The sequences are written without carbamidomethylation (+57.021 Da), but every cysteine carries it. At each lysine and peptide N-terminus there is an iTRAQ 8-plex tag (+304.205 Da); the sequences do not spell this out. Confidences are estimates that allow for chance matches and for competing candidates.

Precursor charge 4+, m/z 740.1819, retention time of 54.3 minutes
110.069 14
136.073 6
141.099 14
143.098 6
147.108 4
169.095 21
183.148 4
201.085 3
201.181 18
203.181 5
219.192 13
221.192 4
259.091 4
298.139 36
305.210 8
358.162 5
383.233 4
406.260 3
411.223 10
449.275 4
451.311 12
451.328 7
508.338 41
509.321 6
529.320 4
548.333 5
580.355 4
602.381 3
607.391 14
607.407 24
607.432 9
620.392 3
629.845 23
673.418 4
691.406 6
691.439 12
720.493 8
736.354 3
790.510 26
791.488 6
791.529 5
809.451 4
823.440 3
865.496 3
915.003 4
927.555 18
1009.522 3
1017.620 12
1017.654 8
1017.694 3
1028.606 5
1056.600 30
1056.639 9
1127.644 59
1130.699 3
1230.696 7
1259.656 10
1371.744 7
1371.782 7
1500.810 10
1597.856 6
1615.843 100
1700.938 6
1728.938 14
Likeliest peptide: TLTAVHEAMLEDIVLPAEIVGK (prob. 98%)
Mods: only the fixed ones | Elemental formula: C119[13C]14H225N31[15N]2O39S | Theoretical neutral mass: 2956.6769 Da | Neutral mass: 2956.698 Da
Matched peaks: 110.069 -> H immonium, 201.085 -> internal-EA, 298.139 -> internal-PAE, 358.162 -> internal-LED, 406.260 -> b1, 411.223 -> internal-LPAE, 451.311 -> y1, 508.338 -> y2, 509.321 -> y7^2, 602.381 -> b3-18, 607.407 -> y3, 620.392 -> b3, 629.845 -> b9^2, 673.418 -> b4-18, 691.439 -> b4, 720.493 -> y4, 790.510 -> b5, 927.555 -> b6, 1017.620 -> y7, 1028.606 -> a7, 1056.600 -> b7, 1127.644 -> b8, 1130.699 -> y8, 1371.744 -> b10, 1500.810 -> b11, 1615.843 -> b12, 1728.938 -> b13

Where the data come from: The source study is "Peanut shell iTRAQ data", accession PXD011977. The sample was obtained from Arachis hypogaea. Cleaved with trypsin. Instrument for these spectra: TripleTOF 5600.